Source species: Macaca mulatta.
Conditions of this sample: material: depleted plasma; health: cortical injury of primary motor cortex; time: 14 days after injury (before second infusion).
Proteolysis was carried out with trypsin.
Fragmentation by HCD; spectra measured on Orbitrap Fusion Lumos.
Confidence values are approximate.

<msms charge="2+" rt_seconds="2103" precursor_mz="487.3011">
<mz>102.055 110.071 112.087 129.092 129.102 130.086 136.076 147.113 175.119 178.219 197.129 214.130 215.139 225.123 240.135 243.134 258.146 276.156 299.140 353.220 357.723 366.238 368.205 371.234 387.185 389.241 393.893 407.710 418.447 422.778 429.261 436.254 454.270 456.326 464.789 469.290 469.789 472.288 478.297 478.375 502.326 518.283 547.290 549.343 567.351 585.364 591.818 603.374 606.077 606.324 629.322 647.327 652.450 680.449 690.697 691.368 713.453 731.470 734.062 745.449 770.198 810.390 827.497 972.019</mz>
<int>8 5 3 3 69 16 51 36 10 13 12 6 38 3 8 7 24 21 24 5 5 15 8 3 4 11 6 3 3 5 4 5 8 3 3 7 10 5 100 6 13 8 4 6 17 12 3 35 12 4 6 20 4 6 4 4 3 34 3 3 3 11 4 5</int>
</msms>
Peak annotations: 102.055 = a1 | 129.102 = y1-18 | 130.086 = y1-17 | 147.113 = y1 | 215.139 = a2 | 225.123 = b2-18 | 243.134 = b2 | 258.146 = y2-18 | 276.156 = y2 | 353.220 = b3-18 | 357.723 = y6-17^2 | 366.238 = y6^2 | 371.234 = b3 | 389.241 = y3 | 422.778 = y7^2 | 454.270 = b4-18 | 478.297 = p-18^2 | 502.326 = y4 | 567.351 = b5-18 | 585.364 = b5 | 603.374 = y5 | 713.453 = y6-18 | 731.470 = y6 | 827.497 = b7
Peptide call: EIKTLIEK
Assignment confidence: 99%
Other candidates: nothing close
PTMs: none; Theoretical neutral mass: 972.5855 Da; Explained intensity: 62%; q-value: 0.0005; From protein: Clusterin (CLU, A0A5F7ZJ02); Residues: 95-102; Order taken from the database: none